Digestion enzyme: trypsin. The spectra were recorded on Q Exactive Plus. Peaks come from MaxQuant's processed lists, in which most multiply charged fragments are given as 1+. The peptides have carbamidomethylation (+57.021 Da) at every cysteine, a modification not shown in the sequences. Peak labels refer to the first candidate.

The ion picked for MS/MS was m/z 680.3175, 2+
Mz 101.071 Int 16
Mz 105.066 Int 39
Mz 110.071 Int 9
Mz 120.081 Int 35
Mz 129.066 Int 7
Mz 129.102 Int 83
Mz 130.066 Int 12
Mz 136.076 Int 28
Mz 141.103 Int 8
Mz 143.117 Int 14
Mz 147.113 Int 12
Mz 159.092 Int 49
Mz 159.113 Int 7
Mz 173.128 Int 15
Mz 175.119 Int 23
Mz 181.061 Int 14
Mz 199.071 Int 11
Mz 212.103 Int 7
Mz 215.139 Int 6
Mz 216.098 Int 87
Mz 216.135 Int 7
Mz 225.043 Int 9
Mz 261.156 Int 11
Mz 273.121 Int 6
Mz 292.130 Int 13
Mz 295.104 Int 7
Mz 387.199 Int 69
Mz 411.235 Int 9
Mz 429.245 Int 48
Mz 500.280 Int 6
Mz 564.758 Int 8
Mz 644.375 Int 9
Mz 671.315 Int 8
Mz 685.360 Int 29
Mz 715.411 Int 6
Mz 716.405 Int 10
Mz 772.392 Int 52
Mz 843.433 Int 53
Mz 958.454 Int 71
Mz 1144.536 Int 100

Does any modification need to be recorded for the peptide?
The answer is no.

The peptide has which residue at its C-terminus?
Arginine, symbol R.

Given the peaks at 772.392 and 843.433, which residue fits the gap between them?
A residue mass of 71.037, that of alanine (A), matches the observed gap of 71.041.

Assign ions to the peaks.
175.119  y1 +R
387.199  y3 +PD
500.280  y4 +I
685.360  y6 +GQ
772.392  y7 +S
843.433  y8 +A
958.454  y9 +D
1144.536  y10 +W
216.098  b2 +SQ
273.121  y2-NH3
199.071  b2-NH3
671.315  parent-H2O^2+
101.071  Q immonium
159.092  W immonium

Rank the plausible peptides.
SQWDASGQIPDR
Probability: 99%
Not ruled out: nothing close

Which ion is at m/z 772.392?
What appears at m/z 772.392 is y7, namely the last 7 residues (SGQIPDR), charge 1+.

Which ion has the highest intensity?
m/z 1144.536 is labelled y10, which refers to the last 10 residues (WDASGQIPDR), charge 1+.